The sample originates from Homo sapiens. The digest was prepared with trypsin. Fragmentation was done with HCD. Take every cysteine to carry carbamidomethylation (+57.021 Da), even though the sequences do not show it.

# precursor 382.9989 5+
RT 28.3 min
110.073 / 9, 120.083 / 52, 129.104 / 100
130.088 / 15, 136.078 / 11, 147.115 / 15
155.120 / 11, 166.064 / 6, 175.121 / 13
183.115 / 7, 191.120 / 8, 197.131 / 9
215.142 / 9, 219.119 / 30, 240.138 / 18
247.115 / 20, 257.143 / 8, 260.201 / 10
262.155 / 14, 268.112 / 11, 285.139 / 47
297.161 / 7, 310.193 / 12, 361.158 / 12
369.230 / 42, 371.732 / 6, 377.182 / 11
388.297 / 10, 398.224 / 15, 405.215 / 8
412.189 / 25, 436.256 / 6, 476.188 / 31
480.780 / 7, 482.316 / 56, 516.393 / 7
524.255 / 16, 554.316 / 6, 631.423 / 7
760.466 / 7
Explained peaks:
Imm-F	120.083
y1-18	129.104
y1-17	130.088
y1	147.115
b2-64	183.115
a2	219.119
b2	247.115
y2	260.201
b3-64	297.161
b3	361.158
y6-18(2+)	371.732
y3	388.297
b4-64	412.189
y7-18(2+)	436.256
b4	476.188
y8(2+)	480.780
y4	516.393
y9(2+)	554.316
y5	631.423
y6	760.466
ID: M[+15.9949]VNDAEKFAEEDKKLK
Estimated confidence: 99%
Alternative assignments: none in contention
Calculated mass: 1909.9455 Da | Intensity explained: 53% | From protein: Endoplasmic reticulum chaperone BiP (HSPA5, P11021) | Protein's organism: Homo sapiens | Precursor neutral mass: 1909.958 Da